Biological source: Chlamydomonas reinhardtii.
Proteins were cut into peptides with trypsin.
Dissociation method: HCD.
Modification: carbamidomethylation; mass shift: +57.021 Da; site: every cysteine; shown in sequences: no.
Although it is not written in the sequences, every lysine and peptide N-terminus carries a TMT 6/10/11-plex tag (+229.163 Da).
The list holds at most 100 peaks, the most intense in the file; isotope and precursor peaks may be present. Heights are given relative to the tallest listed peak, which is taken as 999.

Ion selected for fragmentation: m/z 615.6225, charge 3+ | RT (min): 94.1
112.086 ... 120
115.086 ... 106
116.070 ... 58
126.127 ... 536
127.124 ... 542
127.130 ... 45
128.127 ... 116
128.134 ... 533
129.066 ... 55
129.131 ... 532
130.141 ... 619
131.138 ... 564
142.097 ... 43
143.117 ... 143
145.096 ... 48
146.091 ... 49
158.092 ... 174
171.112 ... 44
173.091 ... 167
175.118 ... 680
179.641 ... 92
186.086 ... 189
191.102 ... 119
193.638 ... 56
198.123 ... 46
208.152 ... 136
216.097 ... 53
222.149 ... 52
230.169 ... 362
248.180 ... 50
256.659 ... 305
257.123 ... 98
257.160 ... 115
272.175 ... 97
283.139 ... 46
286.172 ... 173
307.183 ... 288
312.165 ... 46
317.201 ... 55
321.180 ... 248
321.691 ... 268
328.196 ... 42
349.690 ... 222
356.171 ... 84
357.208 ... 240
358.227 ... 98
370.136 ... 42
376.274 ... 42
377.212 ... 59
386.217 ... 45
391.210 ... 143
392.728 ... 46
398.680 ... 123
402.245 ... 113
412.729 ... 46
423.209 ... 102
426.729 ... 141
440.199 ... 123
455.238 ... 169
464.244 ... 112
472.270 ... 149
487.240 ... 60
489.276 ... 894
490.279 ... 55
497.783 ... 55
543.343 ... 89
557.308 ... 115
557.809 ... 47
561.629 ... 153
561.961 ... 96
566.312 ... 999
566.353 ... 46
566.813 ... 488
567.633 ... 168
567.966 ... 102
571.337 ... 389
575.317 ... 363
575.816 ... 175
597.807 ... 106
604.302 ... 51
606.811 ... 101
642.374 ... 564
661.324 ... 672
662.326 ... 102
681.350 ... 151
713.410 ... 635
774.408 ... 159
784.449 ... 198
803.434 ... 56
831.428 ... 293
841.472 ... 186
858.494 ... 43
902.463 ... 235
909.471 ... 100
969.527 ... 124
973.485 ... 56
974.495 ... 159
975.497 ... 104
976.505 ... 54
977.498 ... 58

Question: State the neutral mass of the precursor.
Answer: 1843.846 Da, i.e. (m/z − 1.00728) × 3.

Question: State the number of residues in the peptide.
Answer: Residues: 16.

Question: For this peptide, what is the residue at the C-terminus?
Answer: The residue is arginine (R).

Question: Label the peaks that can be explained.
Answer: immonium R-NH3 = 112.086 | reporter ion = 126.127 | reporter ion = 127.124 | reporter ion = 127.130 | reporter ion = 128.127 | reporter ion = 128.134 | reporter ion = 129.131 | reporter ion = 130.141 | reporter ion = 131.138 | y1-NH3 = 158.092 | y1 = 175.118 | b1²⁺ = 193.638 | int(SGA) = 216.097 | b2²⁺ = 222.149 | intact tag = 230.169 | b3-H3PO4²⁺ = 256.659 | b3-H3PO4²⁺+i = 257.160 | b4-H3PO4²⁺ = 321.180 | y3-NH3 = 328.196 | b5-H3PO4²⁺ = 349.690 | b5²⁺ = 398.680 | y4 = 402.245 | b6-H3PO4²⁺ = 423.209 | b8-H3PO4²⁺ = 487.240 | y5 = 489.276 | y5+i = 490.279 | y6 = 604.302 | y7 = 661.324 | y7+i = 662.326 | y8 = 774.408 | y9 = 831.428 | y10 = 902.463

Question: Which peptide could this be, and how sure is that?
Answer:
- RGS(ph)EGM(ox)AGIGDSGAVR (0.99)
Likely also present: QNVAAAGQATA/2 at m/z 615.84, with y2 = 191.102 | b2 = 472.270 | b3 = 571.337 | b4 = 642.374 | b5 = 713.410 | b6 = 784.449 | b7 = 841.472 | b8 = 969.527